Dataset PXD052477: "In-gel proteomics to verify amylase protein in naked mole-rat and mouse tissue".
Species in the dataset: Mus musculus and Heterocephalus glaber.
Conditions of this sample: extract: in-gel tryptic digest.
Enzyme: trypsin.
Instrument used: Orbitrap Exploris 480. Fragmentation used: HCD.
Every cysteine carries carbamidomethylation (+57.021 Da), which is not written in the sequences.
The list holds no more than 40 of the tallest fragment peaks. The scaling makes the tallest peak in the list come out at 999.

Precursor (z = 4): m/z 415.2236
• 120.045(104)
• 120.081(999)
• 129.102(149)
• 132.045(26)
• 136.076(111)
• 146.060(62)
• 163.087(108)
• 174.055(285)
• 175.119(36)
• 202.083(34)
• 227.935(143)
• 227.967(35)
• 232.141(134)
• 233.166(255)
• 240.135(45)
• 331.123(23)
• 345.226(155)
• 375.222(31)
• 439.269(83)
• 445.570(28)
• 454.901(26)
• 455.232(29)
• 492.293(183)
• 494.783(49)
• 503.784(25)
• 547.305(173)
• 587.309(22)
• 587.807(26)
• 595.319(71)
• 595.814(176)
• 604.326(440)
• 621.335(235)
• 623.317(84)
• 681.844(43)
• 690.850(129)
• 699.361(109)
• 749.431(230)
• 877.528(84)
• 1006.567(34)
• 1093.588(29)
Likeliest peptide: FIW(kyn)NSEKKEFLGR (prob. 90%)
Mass error: +1.7 ppm; Intensity explained: 74%; Bond coverage: 11 of 12
Matched peaks: immonium F 120.08, y1 175.12, NS internal 202.08, y2 232.14, a2 233.17, NSE internal 331.12, y3 345.23, y6^2 375.22, y7^2 439.27, b7^2 455.23, y4 492.29, y8-H2O^2 494.78, y8^2 503.78, y9^2 547.31, y10-H2O^2 595.32, y10-NH3^2 595.81, y10^2 604.33, y5 621.34, y11-NH3^2 690.85, y11^2 699.36, y6 749.43, y7 877.53, y8 1006.57, y9 1093.59